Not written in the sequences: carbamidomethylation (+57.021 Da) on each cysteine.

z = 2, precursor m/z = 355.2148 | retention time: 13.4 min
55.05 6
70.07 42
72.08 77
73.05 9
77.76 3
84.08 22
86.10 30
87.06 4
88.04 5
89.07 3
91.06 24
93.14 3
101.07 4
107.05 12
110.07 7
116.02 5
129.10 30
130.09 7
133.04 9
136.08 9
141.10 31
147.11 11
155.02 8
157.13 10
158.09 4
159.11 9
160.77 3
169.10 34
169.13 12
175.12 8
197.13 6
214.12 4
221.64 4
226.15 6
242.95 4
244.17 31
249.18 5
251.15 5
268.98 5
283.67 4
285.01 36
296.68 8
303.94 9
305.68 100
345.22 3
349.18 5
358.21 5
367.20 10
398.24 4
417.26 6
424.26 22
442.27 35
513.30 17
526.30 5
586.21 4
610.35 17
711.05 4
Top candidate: VPAPTPK
Posterior probability: 99%
PTMs: none | Precursor error: -2.8 ppm | Share of listed intensity explained: 65% | Source protein: Titin (Ttn, A2ASS6) | Taxon: Mus musculus | Stretches of unproven order: none
Ion assignments: 305.68 -> y_6²⁺; 72.08 -> imm(V); 70.07 -> imm(P); 442.27 -> y_4; 169.10 -> PA internal; 141.10 -> PA-CO internal; 244.17 -> y_2; 129.10 -> y_1-H2O; 84.08 -> imm(K-NH3); 424.26 -> y_4-H2O; 610.35 -> y_6; 513.30 -> y_5; 169.13 -> a_2; 147.11 -> y_1; 367.20 -> PAPT internal; 296.68 -> y_6-H2O²⁺; 130.09 -> y_1-NH3; 226.15 -> y_2-H2O; 197.13 -> b_2; 221.64 -> y_4²⁺; 345.22 -> y_3

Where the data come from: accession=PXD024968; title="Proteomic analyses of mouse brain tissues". Organism: Mus musculus. The digest was prepared with trypsin. Instrument: Q Exactive HF, HCD.